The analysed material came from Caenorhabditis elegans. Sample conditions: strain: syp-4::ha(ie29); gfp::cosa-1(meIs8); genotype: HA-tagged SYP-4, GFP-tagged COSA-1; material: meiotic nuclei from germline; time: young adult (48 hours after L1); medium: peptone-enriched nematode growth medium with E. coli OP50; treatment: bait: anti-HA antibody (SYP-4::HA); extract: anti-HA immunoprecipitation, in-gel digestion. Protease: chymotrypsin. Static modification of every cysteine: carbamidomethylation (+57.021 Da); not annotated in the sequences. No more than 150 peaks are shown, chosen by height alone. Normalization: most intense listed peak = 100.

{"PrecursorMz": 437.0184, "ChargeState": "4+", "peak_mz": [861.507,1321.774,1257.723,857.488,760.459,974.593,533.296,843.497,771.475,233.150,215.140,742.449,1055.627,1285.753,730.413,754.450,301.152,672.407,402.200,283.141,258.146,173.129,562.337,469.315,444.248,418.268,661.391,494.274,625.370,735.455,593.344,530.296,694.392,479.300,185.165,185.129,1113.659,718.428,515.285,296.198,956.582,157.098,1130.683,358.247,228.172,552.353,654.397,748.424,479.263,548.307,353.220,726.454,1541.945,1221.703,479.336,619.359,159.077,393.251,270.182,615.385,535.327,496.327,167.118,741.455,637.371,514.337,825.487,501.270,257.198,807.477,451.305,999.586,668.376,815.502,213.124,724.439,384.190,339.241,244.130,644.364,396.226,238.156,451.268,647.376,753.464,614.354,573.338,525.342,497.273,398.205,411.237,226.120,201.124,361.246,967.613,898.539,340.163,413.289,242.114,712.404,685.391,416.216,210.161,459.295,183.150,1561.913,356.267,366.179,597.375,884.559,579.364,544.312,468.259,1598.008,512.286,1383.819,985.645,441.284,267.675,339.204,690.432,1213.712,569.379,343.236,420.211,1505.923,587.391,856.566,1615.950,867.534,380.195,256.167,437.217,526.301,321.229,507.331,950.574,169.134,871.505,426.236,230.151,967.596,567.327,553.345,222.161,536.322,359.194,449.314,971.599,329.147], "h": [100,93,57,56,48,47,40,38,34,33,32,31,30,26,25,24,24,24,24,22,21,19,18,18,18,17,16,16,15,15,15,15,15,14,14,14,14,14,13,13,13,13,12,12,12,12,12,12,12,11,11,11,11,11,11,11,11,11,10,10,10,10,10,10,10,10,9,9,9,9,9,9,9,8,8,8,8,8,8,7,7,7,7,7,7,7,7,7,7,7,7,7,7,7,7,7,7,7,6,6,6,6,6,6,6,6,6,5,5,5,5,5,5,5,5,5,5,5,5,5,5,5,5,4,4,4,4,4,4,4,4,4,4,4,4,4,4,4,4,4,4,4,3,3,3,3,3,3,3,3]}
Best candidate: KKVGTTGVITVKDGKTL
Certainty: 99%
PTMs: none | Formula: C77H141N21O24 | Mass error: -0.8 ppm | Backbone bonds with an ion: 14 of 16 | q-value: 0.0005
Marked peaks:
mz,ion
157.098,int VG
159.077,int GT
201.124,y_4-17(2+)
215.140,y_2-18
228.172,int KV
230.151,int KT
233.150,y_2
244.130,int KD
257.198,b_2
258.146,y_5-18(2+)
270.182,int GVI
301.152,int KDG
339.241,b_3-17
343.236,y_3-18
356.267,b_3
359.194,int VGTT
361.246,y_3
402.200,int DGKT
413.289,b_4
418.268,y_4
444.248,int TVKD
496.327,b_5-18
514.337,b_5
515.285,y_5-18
533.296,y_5
587.391,a_6
597.375,b_6-18
615.385,b_6
644.364,y_6-17
654.397,b_7-18
661.391,y_6
672.407,b_7
742.449,y_7-18
753.464,b_8-18
754.450,b_8-17
760.459,y_7
771.475,b_8
843.497,y_8-18
856.566,a_9
861.507,y_8
867.534,b_9-17
884.559,b_9
956.582,y_9-18
967.596,b_10-18
974.593,y_9
1113.659,y_11-17
1130.683,y_11
1213.712,y_12-18